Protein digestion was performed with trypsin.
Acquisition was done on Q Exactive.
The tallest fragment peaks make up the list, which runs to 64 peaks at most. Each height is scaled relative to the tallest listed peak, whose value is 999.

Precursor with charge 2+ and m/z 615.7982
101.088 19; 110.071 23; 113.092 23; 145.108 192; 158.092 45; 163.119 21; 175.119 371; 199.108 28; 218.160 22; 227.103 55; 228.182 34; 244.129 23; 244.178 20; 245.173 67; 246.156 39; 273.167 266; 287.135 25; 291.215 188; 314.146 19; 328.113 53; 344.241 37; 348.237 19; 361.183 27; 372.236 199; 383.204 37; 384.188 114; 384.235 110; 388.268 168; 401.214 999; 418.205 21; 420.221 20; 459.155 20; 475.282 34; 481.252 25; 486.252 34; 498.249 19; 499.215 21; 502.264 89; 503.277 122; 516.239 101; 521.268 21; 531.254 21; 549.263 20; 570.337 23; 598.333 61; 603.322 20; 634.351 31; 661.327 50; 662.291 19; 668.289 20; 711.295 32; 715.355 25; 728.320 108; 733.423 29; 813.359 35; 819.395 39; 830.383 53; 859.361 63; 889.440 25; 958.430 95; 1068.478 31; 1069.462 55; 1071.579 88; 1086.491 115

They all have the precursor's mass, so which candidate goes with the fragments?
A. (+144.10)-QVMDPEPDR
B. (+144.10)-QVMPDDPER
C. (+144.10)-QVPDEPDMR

B

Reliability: 99%
Fragment matches:
145.11,cleaved tag
158.09,y1-17
175.12,y1
199.11,int PE-28
227.10,int PE
245.17,a1
273.17,b1
287.14,y2-17
328.11,int PDD
344.24,a2
372.24,b2
383.20,y3-18
384.19,y3-17
401.21,y3
459.16,int MPDD
475.28,a3
486.25,b3-17
499.22,y4-17
503.28,b3
516.24,y4
711.30,y6-17
715.36,b5
728.32,y6
813.36,b6-17
830.38,b6
859.36,y7
958.43,y8